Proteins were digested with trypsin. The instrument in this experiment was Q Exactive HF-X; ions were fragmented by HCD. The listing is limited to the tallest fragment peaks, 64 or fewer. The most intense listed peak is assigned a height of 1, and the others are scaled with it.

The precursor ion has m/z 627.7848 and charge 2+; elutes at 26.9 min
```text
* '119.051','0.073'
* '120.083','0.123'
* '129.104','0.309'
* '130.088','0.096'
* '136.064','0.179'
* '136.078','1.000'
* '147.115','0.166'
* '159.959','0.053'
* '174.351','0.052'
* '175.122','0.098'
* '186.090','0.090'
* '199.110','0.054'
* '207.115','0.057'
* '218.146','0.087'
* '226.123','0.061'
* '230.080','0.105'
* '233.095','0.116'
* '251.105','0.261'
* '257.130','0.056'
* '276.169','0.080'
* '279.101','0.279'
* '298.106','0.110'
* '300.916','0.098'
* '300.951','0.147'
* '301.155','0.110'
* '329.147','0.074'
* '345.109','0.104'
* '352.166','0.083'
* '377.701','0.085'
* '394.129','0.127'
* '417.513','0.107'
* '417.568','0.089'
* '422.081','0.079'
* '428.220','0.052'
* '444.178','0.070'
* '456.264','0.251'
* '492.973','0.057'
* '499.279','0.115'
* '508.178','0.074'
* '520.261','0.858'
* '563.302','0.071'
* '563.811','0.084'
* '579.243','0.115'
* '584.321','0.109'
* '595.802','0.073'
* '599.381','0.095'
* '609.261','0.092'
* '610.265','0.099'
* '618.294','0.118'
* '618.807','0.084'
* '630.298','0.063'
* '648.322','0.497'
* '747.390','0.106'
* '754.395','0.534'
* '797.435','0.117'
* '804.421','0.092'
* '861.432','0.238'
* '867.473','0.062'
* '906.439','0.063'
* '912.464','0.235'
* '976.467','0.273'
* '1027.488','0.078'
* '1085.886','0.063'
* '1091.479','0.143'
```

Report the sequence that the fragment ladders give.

Taking the precursor at m/z 627.7848 with its charge of 2+, we get a neutral mass of 1253.555 Da.

y ladder, starting at 19.018 for water plus a proton, read from the C-terminus:
y1 175.122: +156.104 = R
y2 276.169: +101.047 = T
y4 520.261: +244.092 = a gap, perhaps M(+15.99) + P
y5 648.322: +128.061 = Q
y6 747.390: +99.068 = V
y7 804.421: +57.031 = G
y8 861.432: +57.011 = G
y9 976.467: +115.035 = D
y10 1091.479: +115.012 = D
Between the last y ion and the whole peptide (MH+): 163.08 = Y

For the b series, read from the N-terminus and start from a proton (1.007):
b2 279.101: +278.094 = a gap, perhaps D + Y, or F + M, or M + M(+15.99)
b3 394.129: +115.028 = D
b 508.178: +114.049 = a gap consistent with N, or G + G

From these steps alone: YDDGGVQ<gap 244.092>TR.

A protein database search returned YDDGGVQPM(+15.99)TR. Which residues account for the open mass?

PM(+15.99) accounts for the 244.092 gap (calc. 244.088).
Calculated mass 1253.535 Da; observed 1253.555 Da.

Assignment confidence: secure, 99%
Assigned peaks: 136.078 [imm(Y)] | 520.261 [y4] | 648.322 [y5] | 279.101 [b2] | 976.467 [y9] | 251.105 [a2] | 456.264 [y4-CH4SO] | 861.432 [y8] | 912.464 [y9-CH4SO] | 1091.479 [y10] | 394.129 [b3] | 797.435 [y8-CH4SO] | 584.321 [y5-CH4SO] | 747.390 [y6] | 230.080 [internal DGG] | 345.109 [internal DDGG] | 175.122 [y1] | 804.421 [y7] | 276.169 [y2] | 1027.488 [y10-CH4SO] | 508.178 [b5] | 329.147 [internal DGGV] | 226.123 [internal QP]